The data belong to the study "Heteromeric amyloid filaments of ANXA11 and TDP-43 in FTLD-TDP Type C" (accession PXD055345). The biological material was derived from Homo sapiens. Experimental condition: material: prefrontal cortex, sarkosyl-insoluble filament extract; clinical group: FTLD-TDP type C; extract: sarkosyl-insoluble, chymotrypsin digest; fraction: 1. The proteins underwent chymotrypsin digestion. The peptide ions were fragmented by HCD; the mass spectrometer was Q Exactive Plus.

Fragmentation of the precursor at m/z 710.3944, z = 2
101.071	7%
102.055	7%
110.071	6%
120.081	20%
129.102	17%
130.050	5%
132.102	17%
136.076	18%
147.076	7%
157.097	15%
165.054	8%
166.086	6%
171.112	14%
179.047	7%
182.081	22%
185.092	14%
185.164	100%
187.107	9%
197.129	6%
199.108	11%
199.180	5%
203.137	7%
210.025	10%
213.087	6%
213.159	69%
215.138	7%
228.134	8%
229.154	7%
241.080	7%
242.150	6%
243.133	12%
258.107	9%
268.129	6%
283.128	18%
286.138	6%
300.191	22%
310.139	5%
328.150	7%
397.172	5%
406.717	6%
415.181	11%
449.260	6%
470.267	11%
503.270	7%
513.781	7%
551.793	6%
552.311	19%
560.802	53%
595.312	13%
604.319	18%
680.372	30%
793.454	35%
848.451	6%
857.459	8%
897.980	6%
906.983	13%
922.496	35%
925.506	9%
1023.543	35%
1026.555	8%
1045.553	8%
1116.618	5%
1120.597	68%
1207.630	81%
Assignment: LVSPTEIQRLTY, high
Elemental formula: C64H106N16O20
Explained intensity: 76%
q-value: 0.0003
Neutral mass: 1418.774 Da
Order not fixed by the main ion series: L1-V2, R9-L10
Peaks accounted for:
101.071	7% imm. Q
102.055	7% imm. E
110.071	6% unassigned
120.081	20% unassigned
129.102	17% unassigned
130.050	5% unassigned
132.102	17% unassigned
136.076	18% imm. Y
147.076	7% unassigned
157.097	15% SP-CO internal
165.054	8% unassigned
166.086	6% unassigned
171.112	14% PT-CO internal
179.047	7% unassigned
182.081	22% y1
185.092	14% SP internal
185.164	100% a2
187.107	9% VS internal
197.129	6% LT-H2O internal
199.108	11% PT internal
199.180	5% unassigned
203.137	7% unassigned
210.025	10% unassigned
213.087	6% unassigned
213.159	69% b2
215.138	7% LT internal
228.134	8% unassigned
229.154	7% unassigned
241.080	7% unassigned
242.150	6% IQ internal
243.133	12% EI internal
258.107	9% unassigned
268.129	6% SPT-H2O internal
283.128	18% y2
286.138	6% SPT internal
300.191	22% b3
310.139	5% PTE-H2O internal
328.150	7% PTE internal
397.172	5% unassigned
406.717	6% unassigned
415.181	11% SPTE internal
449.260	6% unassigned
470.267	11% unassigned
503.270	7% y8-H2O++
513.781	7% unassigned
551.793	6% y9-H2O++
552.311	19% y4
560.802	53% y9++
595.312	13% y10-H2O++
604.319	18% y10++
680.372	30% y5
793.454	35% y6
848.451	6% unassigned
857.459	8% unassigned
897.980	6% unassigned
906.983	13% unassigned
922.496	35% y7
925.506	9% unassigned
1023.543	35% y8
1026.555	8% unassigned
1045.553	8% unassigned
1116.618	5% unassigned
1120.597	68% y9
1207.630	81% y10